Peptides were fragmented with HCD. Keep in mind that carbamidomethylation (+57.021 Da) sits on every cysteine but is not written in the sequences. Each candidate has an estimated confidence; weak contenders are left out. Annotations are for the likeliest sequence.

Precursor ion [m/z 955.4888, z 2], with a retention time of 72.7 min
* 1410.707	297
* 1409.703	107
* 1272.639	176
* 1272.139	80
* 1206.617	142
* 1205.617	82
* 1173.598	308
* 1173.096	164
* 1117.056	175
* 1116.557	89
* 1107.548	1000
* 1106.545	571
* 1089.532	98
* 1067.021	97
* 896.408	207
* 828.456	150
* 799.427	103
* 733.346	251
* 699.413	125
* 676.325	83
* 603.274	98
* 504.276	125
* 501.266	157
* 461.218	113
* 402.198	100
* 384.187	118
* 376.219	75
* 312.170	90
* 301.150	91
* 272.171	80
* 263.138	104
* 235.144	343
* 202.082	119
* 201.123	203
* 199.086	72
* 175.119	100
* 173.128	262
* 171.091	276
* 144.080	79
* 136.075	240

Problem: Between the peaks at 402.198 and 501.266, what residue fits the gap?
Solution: Observed 99.068, residue mass 99.068, matched to valine (V).

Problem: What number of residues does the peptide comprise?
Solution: Length: 18 residues.

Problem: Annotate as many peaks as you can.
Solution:
imm Y 136.08
a2 173.13
b2 201.12
internal-SNV 301.15
y3 376.22
b4-H2O 384.19
b4 402.20
b5 501.27
y4 504.28
internal-PLYGGD 603.27
y6 676.33
y7 733.35
y8 896.41
y10 1106.55
y11 1205.62
y13 1409.70

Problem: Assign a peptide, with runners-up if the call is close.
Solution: SLSNVGFVPLYGGDQTQK
Estimated confidence: 99%

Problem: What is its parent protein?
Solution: Soluble lamin-associated protein of 75 kDa (FAM169A, Q9Y6X4), residues 48 to 65.

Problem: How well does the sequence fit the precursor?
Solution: Referenced to the computed m/z of 955.4863, the error is +2.6 ppm.